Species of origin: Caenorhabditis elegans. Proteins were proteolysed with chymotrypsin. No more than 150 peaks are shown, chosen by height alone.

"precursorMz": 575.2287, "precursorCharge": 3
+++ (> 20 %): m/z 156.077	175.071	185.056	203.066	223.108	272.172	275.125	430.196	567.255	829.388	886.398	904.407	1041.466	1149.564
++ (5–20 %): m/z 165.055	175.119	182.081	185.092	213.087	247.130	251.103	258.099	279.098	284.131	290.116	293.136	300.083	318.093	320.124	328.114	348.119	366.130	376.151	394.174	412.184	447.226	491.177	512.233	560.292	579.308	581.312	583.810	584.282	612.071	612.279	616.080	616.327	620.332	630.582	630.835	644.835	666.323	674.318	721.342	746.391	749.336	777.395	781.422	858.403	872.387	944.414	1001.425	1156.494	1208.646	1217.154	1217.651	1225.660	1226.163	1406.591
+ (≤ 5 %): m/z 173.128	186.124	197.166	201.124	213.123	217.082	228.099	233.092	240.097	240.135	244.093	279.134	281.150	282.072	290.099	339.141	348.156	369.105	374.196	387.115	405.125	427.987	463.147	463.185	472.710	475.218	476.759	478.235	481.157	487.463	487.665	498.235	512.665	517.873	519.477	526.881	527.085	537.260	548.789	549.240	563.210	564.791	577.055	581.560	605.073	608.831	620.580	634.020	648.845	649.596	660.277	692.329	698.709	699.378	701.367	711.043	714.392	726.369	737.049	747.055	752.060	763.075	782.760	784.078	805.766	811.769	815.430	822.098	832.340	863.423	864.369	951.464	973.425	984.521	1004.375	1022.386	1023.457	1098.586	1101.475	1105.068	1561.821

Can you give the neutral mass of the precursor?
In daltons, 1722.664, from (m/z − 1.00728) × 3.

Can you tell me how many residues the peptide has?
Residue count: 14.

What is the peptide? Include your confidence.
DSDSYDPDYVHHHH, 99%

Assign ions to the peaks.
y1 156.08; a2 175.07; b2-H2O 185.06; internal DP-CO 185.09; b2 203.07; internal DP 213.09; internal SY-CO 223.11; internal SY-H2O 233.09; internal SY 251.10; y2-H2O 275.13; internal YD 279.10; y4 2+ 284.13; a3 290.10; y2 293.14; b3-H2O 300.08; b3 318.09; internal DPD 328.11; internal DSY-H2O 348.12; internal DSY 366.13; internal VHH 374.20; internal YDP 376.15; b4-H2O 387.12; b4 405.13; y3-H2O 412.18; y3 430.20; internal SYDP 463.19; y7 2+ 472.71; internal PDYV 475.22; internal DSYD 481.16; internal YDPD 491.18; y8-H2O 2+ 512.23; internal YVHH 537.26; y4-H2O 549.24; y4 567.26; internal PDYVH 612.28; y10 2+ 660.28; y5 666.32; internal PDYVHH 749.34; y6 829.39; y7 944.41; y8-H2O 1023.46; y8 1041.47; y9 1156.49; y11 1406.59

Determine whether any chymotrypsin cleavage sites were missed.
2, after Y5 and Y9.

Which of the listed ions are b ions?
b2, b3 and b4.